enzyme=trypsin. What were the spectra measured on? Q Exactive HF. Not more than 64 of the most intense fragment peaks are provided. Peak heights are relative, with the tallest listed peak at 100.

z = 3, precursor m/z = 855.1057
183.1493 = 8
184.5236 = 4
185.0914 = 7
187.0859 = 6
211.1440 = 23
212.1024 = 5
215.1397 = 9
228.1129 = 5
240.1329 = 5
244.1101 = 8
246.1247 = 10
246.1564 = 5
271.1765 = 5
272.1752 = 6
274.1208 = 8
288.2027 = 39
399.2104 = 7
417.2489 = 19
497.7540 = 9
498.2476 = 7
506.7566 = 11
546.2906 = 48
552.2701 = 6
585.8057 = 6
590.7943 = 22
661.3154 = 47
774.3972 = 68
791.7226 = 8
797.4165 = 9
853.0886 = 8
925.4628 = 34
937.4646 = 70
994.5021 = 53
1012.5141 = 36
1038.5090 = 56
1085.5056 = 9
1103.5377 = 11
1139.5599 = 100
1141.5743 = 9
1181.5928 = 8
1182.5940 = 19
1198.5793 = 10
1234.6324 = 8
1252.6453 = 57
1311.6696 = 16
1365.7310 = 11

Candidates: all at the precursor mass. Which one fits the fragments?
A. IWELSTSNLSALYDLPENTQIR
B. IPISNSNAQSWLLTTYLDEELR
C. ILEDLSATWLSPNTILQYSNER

B: IPISNSNAQSWLLTTYLDEELR.

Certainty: 0.99
Peak assignments:
183.1493 → a_2
211.1440 → b_2
215.1397 → internal LT
246.1247 → internal SW-CO
271.1765 → y_2-NH3
274.1208 → internal SW
288.2027 → y_2
417.2489 → y_3
546.2906 → y_4
661.3154 → y_5
774.3972 → y_6
797.4165 → b_8
925.4628 → b_9
937.4646 → y_7
994.5021 → b_10-H2O
1012.5141 → b_10
1038.5090 → y_8
1139.5599 → y_9
1198.5793 → b_11
1234.6324 → y_10-H2O
1252.6453 → y_10
1311.6696 → b_12
1365.7310 → y_11